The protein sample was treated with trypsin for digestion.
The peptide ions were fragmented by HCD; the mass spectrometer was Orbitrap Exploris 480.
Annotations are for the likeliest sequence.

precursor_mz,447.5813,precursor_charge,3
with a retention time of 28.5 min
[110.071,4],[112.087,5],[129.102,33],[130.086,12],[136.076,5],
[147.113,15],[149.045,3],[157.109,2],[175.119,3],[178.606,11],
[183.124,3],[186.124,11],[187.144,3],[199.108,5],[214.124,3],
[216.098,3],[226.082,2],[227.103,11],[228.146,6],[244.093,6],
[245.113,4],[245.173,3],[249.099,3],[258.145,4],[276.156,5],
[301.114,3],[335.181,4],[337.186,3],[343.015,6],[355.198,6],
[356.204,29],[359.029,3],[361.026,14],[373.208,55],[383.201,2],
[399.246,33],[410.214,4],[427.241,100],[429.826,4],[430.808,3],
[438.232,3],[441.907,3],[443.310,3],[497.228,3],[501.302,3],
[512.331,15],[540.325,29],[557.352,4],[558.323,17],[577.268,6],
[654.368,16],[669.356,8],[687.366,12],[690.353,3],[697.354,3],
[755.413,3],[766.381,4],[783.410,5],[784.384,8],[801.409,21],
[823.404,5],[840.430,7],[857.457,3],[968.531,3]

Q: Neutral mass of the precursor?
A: Evaluating 3 × (m/z − 1.00728) gives 1339.722 Da.

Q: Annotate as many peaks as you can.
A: b4 (427.241), y3 (373.208), y1-H2O (129.102), a4 (399.246), b3 (356.204), b5 (540.325), y7 (801.409), y5 (558.323), b6 (654.368), a5 (512.331), y1 (147.113), y1-NH3 (130.086), y6 (687.366), internal PE (227.103), b3(2+) (178.606), internal GK (186.124), y7-NH3 (784.384), y6-H2O (669.356), b8 (840.430), b2 (228.146), internal NE (244.093), y3-H2O (355.198), y2 (276.156), b8-NH3 (823.404), internal PE-CO (199.108), b7 (783.410), R-NH3 immonium (112.087), y2-H2O (258.145), y6-H2O(2+) (335.181), b4-NH3 (410.214), b7-NH3 (766.381), b4(2+) (214.124), b9 (968.531), y4 (501.302), internal NEG (301.114), p-NH3(3+) (441.907), internal NE-CO (216.098), a7 (755.413), internal NE-H2O (226.082), b7-H2O(2+) (383.201)

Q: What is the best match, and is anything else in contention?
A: RAQALNEGKPEK
Assignment confidence: confident

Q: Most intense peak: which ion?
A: m/z 427.241 = b4; the first 4 residues (RAQA), charge 1+.

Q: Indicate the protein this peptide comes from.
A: Elongation factor Ts (tsf, A0A857DHD2), residues 128 to 139.